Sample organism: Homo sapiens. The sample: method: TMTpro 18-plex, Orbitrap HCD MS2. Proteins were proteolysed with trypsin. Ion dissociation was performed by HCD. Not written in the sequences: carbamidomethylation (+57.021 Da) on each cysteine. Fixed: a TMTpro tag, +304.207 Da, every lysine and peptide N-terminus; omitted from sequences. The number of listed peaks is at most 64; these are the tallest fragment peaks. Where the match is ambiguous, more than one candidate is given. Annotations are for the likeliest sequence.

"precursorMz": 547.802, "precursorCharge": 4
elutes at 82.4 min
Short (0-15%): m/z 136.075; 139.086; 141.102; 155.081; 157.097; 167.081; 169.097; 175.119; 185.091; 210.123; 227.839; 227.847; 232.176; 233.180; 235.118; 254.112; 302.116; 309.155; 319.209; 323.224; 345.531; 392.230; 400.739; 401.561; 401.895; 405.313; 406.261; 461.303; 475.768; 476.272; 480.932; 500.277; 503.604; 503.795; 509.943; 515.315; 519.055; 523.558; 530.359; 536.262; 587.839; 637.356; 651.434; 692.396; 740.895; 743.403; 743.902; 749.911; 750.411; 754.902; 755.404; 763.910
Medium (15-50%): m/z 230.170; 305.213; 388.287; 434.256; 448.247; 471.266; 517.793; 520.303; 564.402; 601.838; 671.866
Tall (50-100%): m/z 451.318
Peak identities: 305.213 (whole tag) | 345.531 (b6+++) | 400.739 (b4++) | 401.561 (b8+++) | 401.895 (b8+++ M+1) | 406.261 (b1) | 451.318 (y1) | 517.793 (b6++) | 564.402 (y2) | 601.838 (b8++) | 637.356 (b9++) | 651.434 (y3) | 671.866 (b10-H3PO4++) | 763.910 (b12-H3PO4++)
Top hit: TTHRPHPAAS[Phospho]PSLK (99%)
Mods: phosphorylation on S10 | Chemical formula: C81[13C]14H157N24[15N]4O28P | Theoretical neutral mass: 2187.1811 Da | Share of listed intensity explained: 43% | Cleavages seen: 8 of 13 | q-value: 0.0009 | Species: Homo sapiens